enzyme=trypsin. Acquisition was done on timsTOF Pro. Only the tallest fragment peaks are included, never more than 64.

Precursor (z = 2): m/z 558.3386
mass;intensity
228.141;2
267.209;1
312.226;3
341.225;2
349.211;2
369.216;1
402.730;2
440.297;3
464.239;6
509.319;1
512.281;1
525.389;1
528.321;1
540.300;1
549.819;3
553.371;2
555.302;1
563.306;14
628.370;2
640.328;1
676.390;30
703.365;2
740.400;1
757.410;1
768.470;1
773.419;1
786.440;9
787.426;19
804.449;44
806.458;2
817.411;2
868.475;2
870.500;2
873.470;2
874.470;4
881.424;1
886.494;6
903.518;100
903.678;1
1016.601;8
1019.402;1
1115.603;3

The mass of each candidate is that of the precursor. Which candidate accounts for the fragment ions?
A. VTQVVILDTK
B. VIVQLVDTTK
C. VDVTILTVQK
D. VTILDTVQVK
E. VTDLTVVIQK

The answer is B, VIVQLVDTTK.

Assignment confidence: confident
Peak assignments:
- 312.226: b3
- 349.211: y3
- 402.730: y7++
- 464.239: y4
- 549.819: parent-NH3++
- 553.371: b5
- 563.306: y5
- 676.390: y6
- 786.440: y7-H2O
- 787.426: y7-NH3
- 804.449: y7
- 886.494: y8-NH3
- 903.518: y8
- 1016.601: y9